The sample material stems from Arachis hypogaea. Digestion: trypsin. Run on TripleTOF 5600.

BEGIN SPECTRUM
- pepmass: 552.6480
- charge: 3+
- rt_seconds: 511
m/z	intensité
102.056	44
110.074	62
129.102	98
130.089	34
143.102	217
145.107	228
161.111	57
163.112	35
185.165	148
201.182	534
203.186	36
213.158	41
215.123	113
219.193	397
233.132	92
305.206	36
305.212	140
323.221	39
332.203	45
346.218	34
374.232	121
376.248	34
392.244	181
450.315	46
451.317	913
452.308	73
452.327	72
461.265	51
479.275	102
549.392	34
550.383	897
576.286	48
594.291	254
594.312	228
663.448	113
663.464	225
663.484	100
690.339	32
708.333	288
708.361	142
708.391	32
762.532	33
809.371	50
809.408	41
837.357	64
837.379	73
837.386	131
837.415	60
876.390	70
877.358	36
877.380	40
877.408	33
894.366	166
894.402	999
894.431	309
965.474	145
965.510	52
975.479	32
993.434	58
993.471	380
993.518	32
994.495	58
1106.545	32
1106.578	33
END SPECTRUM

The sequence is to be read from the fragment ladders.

The precursor at m/z 552.6480, charge 3+, has a neutral mass of 1654.922 Da.

y ions read from the C-terminal end; the starting point is water plus a proton (19.018):
y1 451.317: +432.299 = K(+304.21)
y2 550.383: +99.066 = V
y3 663.464: +113.081 = L/I
y4 762.532: +99.068 = V
From the end of the y ladder to the whole peptide (MH+): 893.40 = a gap that this step does not resolve

In the b series, reading runs from the N-terminus and begins at a proton (1.007):
b1 392.244: +391.237 = S with the terminal +304.21
b2 479.275: +87.031 = S
b3 594.312: +115.037 = D
b5 837.386: +243.074 = possibly D + Q, or E + N (order not shown)
b6 894.402: +57.016 = G
b7 993.471: +99.069 = V
Delta mass, final b ion to full peptide (MH+ minus water): 644.45 = a gap that this step does not resolve

Sequence with mass gaps: [iTRAQ8plex]-SSD{243.074}GVLVK[iTRAQ8plex]. Each L may be isoleucine.

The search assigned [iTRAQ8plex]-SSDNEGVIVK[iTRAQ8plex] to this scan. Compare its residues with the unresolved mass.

- NE: calculated 243.086, observed 243.074
The peptide's calculated mass is 1654.935 Da.

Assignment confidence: high, 99%
Fragment matches:
| m/z | ion |
|---|---|
| 102.056 | E immonium |
| 185.165 | VI-CO internal |
| 213.158 | VI internal |
| 305.212 | whole tag |
| 392.244 | b1 |
| 451.317 | y1 |
| 461.265 | b2-H2O |
| 479.275 | b2 |
| 550.383 | y2 |
| 576.286 | b3-H2O |
| 594.312 | b3 |
| 663.464 | y3 |
| 690.339 | b4-H2O |
| 708.333 | b4 |
| 762.532 | y4 |
| 837.386 | b5 |
| 876.390 | b6-H2O |
| 877.380 | b6-NH3 |
| 894.402 | b6 |
| 965.474 | a7 |
| 975.479 | b7-H2O |
| 993.471 | b7 |
| 1106.578 | b8 |